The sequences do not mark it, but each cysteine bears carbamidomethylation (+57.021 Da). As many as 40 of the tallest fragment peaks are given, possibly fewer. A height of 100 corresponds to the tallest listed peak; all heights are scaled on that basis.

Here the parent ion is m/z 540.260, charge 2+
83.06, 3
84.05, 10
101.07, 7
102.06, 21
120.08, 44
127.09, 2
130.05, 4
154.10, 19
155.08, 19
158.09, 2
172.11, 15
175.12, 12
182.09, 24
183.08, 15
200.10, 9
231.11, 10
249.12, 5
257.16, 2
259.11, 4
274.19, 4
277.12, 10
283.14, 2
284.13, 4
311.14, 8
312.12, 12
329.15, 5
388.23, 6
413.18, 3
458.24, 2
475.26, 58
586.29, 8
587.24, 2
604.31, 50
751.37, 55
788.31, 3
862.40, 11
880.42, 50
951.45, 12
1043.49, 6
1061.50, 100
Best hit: QAEFESNVR
Confidence: 0.99
PTMs: none
Theoretical neutral mass: 1078.5043 Da
Bond coverage: 8 of 8
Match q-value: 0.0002
Precursor neutral mass: 1078.505 Da
Labelled peaks:
- E-H2O immonium, 84.05
- a1, 101.07
- E immonium, 102.06
- F immonium, 120.08
- y1-NH3, 158.09
- a2, 172.11
- y1, 175.12
- b2-H2O, 182.09
- b2-NH3, 183.08
- b2, 200.10
- int(EF-CO), 249.12
- y2-NH3, 257.16
- int(EF-H2O), 259.11
- y2, 274.19
- int(EF), 277.12
- b3-H2O, 311.14
- b3-NH3, 312.12
- b3, 329.15
- y3, 388.23
- y4-NH3, 458.24
- y4, 475.26
- y5-H2O, 586.29
- b5-H2O, 587.24
- y5, 604.31
- y6, 751.37
- y7-H2O, 862.40
- y7, 880.42
- y8, 951.45

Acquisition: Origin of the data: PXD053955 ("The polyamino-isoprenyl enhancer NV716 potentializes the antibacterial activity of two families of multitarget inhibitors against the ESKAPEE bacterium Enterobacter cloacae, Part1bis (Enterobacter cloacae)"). Origin (species): Enterobacter cloacae. Sample conditions: strain: ATCC 23355; material: cell lysate; extract: streptavidin enrichment of click-labelled proteins. enzyme=trypsin. Instrument used: Q Exactive Plus. Processing: isotope clusters collapsed and converted to charge 1; other peaks left as measured.